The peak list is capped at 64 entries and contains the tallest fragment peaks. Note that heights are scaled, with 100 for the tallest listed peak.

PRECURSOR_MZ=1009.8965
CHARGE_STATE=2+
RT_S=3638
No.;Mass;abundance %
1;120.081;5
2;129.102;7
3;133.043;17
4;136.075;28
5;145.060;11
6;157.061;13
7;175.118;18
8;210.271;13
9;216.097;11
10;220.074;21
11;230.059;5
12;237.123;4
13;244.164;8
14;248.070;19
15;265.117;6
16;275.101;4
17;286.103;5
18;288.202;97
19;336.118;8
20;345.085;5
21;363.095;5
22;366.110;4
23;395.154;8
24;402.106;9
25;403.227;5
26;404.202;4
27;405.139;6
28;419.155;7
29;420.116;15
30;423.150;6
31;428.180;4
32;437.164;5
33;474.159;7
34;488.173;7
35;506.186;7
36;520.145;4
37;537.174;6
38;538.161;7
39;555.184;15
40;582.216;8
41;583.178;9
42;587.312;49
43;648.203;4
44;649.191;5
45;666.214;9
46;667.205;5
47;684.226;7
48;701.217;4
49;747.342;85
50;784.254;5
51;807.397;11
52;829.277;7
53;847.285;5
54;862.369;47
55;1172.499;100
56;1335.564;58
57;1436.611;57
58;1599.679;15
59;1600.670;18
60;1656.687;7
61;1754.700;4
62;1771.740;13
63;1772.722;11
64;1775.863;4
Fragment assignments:
ion	m/z
y1 +R	175.118
y2 +L	288.202
y3 +D	403.227
y5 +PS	587.312
y6 +C[Carbamidomethyl]	747.342
y7 +D	862.369
y9 +YF	1172.499
y10 +Y	1335.564
y11 +T	1436.611
y12 +Y	1599.679
y13 +G	1656.687
b2 +C[Carbamidomethyl]S	248.070
b3 +N[Deamidated]	363.095
b4 +G	420.116
b5 +Y	583.178
b6 +T	684.226
b7 +Y	847.285
y14-NH3	1754.700
b2-H2O	230.059
b3-H2O	345.085
b4-H2O	402.106
b6-H2O	666.214
b6-NH3	667.205
b7-H2O	829.277
a1	133.043
a2	220.074
a5	555.184
internal YT-CO	237.123
internal YT	265.117
internal N[Deamidated]GY	336.118
internal SN[Deamidated]GY	423.150
internal YTY	428.180
internal N[Deamidated]GYT	437.164
imm F	120.081
imm Y	136.075
y12 iso1	1600.670
Assignment: C[Carbamidomethyl]SN[Deamidated]GYTYYFDC[Carbamidomethyl]PSDLR (0.99)
Mods: carbamidomethylation on C1, deamidation on N3 and carbamidomethylation on C11 | Elemental formula: C87H119N21O31S2 | Precursor error: -1.9 ppm | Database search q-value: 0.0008 | Neutral mass: 2017.778 Da

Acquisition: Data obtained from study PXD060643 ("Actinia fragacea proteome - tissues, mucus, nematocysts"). Source species: Actinia fragacea. Sample conditions: material: nematocysts; extract: SDT buffer protein extract, trypsin digest. Proteins were cut into peptides with trypsin. The instrument used was Q Exactive HF.